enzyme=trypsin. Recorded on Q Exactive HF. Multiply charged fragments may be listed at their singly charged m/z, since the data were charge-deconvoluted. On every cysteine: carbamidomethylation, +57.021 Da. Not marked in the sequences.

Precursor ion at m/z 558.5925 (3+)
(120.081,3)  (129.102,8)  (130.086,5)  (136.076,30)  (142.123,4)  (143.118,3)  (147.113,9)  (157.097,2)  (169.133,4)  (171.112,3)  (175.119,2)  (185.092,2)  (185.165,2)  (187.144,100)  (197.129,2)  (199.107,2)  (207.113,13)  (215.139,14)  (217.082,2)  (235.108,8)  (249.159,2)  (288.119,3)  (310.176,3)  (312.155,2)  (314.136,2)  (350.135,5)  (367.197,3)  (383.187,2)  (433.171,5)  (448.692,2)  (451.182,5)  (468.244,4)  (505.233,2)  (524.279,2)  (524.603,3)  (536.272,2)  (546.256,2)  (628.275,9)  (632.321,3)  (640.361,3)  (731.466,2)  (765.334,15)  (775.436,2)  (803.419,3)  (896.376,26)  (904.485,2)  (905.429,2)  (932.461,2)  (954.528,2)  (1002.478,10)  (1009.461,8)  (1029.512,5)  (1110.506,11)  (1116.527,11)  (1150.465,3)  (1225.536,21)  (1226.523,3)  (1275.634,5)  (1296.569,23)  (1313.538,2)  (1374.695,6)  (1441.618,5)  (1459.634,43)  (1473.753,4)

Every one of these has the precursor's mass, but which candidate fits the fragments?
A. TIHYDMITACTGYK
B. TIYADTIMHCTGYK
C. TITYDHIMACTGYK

Answer B: TIYADTIMHCTGYK. Matched b and y ions per candidate: 7 for A, 15 for B and 7 for C.

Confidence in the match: 99%
Ion assignments: {"129.102": "y1-H2O", "130.086": "y1-NH3", "136.076": "Y immonium", "147.113": "y1", "187.144": "a2", "197.129": "b2-H2O", "207.113": "internal YA-CO", "215.139": "b2", "217.082": "internal DT", "235.108": "internal YA", "288.119": "internal ADT", "310.176": "y2", "350.135": "internal YAD", "367.197": "y3", "448.692": "y7^2+", "451.182": "internal YADT", "468.244": "y4", "505.233": "y8^2+", "546.256": "b5-H2O", "628.275": "y5", "765.334": "y6", "896.376": "y7", "1009.461": "y8", "1110.506": "y9", "1225.536": "y10", "1296.569": "y11", "1441.618": "y12-H2O", "1459.634": "y12"}